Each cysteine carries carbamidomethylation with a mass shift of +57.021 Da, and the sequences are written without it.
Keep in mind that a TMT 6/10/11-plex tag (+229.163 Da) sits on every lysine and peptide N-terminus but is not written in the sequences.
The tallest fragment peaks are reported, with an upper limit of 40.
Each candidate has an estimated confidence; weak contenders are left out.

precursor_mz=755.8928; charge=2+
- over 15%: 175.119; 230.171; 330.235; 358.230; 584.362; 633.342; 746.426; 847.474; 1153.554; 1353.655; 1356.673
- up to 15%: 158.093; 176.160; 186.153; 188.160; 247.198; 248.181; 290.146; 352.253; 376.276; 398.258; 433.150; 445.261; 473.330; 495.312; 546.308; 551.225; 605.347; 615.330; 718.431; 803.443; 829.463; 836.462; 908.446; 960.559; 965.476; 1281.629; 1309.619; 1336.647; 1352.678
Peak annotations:
158.093  y_1-NH3
175.119  y_1
230.171  intact tag
290.146  y_2
330.235  a_1
358.230  b_1
433.150  y_3-NH3
445.261  b_2
546.308  b_3
551.225  y_4
605.347  a_4
615.330  b_4-H2O
633.342  b_4
718.431  a_5
746.426  b_5
829.463  b_6-H2O
847.474  b_6
960.559  b_7
965.476  y_8
1153.554  y_10
Candidates:
1) QSTSLTLTCDR (secure, 99%)
Mods: only the fixed ones; Molecular formula: C58[13C]4H108N17[15N]O23S; Monoisotopic mass: 1509.7660 Da; Precursor mass error: +3.3 ppm; Intensity explained: 62%; Cleavages seen: 9 of 10; From protein: Neutrophilic granule protein (Ngp, O08692); Protein positions: 107-117; Neutral mass: 1509.771 Da

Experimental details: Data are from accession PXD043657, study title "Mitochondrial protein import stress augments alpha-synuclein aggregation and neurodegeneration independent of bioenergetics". The sample was taken from Mus musculus. Experimental condition: material: spinal cord, Triton X-100 insoluble fraction; extract: 0.5% Triton X-100 insoluble fraction. The peptides come from proteins digested with trypsin. Spectra were acquired on Orbitrap Fusion Lumos.